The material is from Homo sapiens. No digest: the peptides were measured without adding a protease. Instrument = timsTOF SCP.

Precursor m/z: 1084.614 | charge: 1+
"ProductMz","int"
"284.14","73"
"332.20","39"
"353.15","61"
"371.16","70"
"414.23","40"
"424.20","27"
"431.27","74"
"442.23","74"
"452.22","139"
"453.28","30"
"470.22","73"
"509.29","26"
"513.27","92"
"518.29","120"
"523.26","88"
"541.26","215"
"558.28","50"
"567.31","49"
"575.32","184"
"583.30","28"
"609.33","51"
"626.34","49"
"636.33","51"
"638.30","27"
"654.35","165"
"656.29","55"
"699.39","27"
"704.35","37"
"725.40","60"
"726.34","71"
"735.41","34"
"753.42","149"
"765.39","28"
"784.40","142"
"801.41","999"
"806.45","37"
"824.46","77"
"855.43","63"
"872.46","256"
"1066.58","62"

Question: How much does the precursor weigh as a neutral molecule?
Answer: The m/z less the proton mass (1.00728), all multiplied by 1, is 1083.607 Da.

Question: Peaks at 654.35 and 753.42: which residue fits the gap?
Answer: The separation is 99.07, consistent with valine (V) at residue mass 99.07.

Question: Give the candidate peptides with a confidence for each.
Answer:
- VLAPEGSVANK | 0.99

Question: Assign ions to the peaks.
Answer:
y3 332.20
internal PEGS 371.16
y4 431.27
internal PEGSV 470.22
y5 518.29
internal PEGSVA 541.26
y6-NH3 558.28
b6 567.31
y6 575.32
a7 626.34
b7-H2O 636.33
b7 654.35
y7 704.35
b8-H2O 735.41
b8 753.42
y8-NH3 784.40
y8 801.41
b9-H2O 806.45
b9 824.46
y9-NH3 855.43
y9 872.46
prec-H2O 1066.58